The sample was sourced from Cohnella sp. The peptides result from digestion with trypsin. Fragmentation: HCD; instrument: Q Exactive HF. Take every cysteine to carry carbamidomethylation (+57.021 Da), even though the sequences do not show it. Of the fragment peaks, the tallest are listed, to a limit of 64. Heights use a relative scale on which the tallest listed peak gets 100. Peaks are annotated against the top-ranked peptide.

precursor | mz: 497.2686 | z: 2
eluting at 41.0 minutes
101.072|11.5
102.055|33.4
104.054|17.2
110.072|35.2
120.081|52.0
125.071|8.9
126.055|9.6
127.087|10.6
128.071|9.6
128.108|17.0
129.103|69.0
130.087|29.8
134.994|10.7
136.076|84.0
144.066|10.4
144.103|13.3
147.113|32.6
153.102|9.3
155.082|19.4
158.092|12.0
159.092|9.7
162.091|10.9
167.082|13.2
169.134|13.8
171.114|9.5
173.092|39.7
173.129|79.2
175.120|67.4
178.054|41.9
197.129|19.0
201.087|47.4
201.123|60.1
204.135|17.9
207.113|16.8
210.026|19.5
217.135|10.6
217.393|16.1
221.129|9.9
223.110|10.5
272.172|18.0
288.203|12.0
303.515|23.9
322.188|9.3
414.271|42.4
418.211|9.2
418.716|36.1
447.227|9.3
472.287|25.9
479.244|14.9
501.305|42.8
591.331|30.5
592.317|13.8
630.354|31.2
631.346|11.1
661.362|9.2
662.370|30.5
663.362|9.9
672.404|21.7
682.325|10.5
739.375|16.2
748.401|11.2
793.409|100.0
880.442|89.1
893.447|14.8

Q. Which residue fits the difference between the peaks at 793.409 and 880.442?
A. The residue matching the gap of 87.033 is serine (S), residue mass 87.032.

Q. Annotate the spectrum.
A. y1 +K 147.11, y2 +G 204.14, y4 +PL 414.27, y5 +S 501.31, y6 +E 630.35, y7 +Y 793.41, y8 +S 880.44, b2 +IS 201.12, y1-H2O 129.10, y1-NH3 130.09, a2 173.13, imm(E) 102.06, imm(Y) 136.08

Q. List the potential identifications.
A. ISYESPLGK 0.99

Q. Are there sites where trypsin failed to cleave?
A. No missed sites.